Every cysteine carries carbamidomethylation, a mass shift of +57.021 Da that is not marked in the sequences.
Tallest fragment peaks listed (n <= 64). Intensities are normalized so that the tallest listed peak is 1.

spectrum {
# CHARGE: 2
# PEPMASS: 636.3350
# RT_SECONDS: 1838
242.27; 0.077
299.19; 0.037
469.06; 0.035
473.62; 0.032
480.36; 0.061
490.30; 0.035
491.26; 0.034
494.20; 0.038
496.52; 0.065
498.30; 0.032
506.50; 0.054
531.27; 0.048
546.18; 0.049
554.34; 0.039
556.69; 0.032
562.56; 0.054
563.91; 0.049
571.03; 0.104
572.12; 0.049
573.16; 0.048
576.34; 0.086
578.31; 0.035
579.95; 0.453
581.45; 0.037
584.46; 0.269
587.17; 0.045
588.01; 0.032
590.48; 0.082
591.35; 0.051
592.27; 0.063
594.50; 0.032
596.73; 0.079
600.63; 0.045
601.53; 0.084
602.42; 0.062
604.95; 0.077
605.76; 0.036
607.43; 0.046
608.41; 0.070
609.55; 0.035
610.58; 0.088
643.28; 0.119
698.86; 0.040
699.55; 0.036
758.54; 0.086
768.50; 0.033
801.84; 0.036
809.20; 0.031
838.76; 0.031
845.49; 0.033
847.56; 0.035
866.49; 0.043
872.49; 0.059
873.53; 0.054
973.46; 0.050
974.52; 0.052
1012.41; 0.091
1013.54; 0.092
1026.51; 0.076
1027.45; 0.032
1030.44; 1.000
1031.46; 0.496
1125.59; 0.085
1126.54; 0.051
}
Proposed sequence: LKGTNDYYAVK (99%)
Formula: C58H90N14O18
Theoretical neutral mass: 1270.6558 Da
Explained intensity: 52%
Neutral mass: 1270.655 Da
Order taken from the database: Y8-A9
Ion assignments: 1030.44 = y9, 1031.46 = y9 isotope, 579.95 = y10++, 643.28 = y5, 571.03 = y10-H2O++, 1013.54 = y9-NH3, 758.54 = y6, 1125.59 = b10, 242.27 = b2, 1026.51 = b9, 480.36 = y4, 872.49 = y7, 1126.54 = b10 isotope, 973.46 = y8, 1027.45 = b9 isotope

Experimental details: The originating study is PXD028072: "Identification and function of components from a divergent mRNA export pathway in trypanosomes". The sample was obtained from Trypanosoma cruzi Dm28c. Experimental condition: strain: Dm28c; treatment: pull-down bait TcSub2. The peptides result from digestion with trypsin. The spectra were recorded on LTQ Orbitrap XL ETD. Fragment masses are of low resolution, good to about 0.5 m/z.